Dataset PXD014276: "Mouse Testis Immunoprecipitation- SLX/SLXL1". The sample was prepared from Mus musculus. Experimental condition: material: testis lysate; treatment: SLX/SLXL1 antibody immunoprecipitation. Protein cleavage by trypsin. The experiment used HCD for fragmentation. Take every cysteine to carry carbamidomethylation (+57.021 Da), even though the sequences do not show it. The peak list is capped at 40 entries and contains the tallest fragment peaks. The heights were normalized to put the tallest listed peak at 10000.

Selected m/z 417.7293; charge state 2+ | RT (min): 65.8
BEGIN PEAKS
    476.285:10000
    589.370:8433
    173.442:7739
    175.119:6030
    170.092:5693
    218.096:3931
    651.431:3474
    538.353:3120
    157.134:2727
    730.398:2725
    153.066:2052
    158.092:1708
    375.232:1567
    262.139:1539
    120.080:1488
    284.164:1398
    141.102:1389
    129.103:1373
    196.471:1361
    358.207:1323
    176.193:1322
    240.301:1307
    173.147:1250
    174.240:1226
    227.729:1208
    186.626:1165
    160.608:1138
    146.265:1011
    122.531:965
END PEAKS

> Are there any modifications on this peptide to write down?
No modification to report.

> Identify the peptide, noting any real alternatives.
NMITSLR
Posterior probability: 0.95

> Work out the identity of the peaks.
158.09: y1-NH3 | 175.12: y1 | 218.10: a2 | 358.21: y3-NH3 | 375.23: y3 | 476.29: y4 | 589.37: y5

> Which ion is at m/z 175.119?
m/z 175.119 is assigned as y1, that is, the last residue (R), charge 1+.

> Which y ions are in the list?
y1, y3, y4 and y5.